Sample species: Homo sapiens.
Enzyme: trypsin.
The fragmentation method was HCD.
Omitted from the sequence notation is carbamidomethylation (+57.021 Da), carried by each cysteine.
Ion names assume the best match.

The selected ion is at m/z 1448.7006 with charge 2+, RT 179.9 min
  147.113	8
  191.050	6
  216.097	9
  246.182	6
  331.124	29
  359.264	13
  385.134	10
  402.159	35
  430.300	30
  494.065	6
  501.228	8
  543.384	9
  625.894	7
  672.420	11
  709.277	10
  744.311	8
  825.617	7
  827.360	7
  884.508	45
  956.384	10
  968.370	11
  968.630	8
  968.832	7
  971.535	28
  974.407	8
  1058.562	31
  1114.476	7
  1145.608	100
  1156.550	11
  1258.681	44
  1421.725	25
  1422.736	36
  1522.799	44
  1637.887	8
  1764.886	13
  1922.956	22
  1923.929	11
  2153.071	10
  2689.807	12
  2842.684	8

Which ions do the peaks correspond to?
147.113 is y1; 216.097 is b2; 246.182 is y2; 331.124 is b3; 359.264 is y3; 385.134 is b4-17; 402.159 is b4; 430.300 is y4; 501.228 is b5; 543.384 is y5; 672.420 is y6; 744.311 is b8; 827.360 is b9-18; 884.508 is y8; 956.384 is b10-18; 971.535 is y9; 974.407 is b10; 1058.562 is y10; 1114.476 is b12-18; 1145.608 is y11; 1258.681 is y12; 1421.725 is y13; 1422.736 is y13 isotope; 1522.799 is y14; 2153.071 is y20

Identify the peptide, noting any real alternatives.
1) TNDAVDGATESAELTYISSSPDEIALVK (confidence 0.99)

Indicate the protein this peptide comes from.
Phospholipid-transporting ATPase IG (ATP11C, Q8NB49), residues 479 to 506.

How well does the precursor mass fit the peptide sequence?
Compared with the calculated m/z (1448.7009), the error amounts to -0.2 ppm.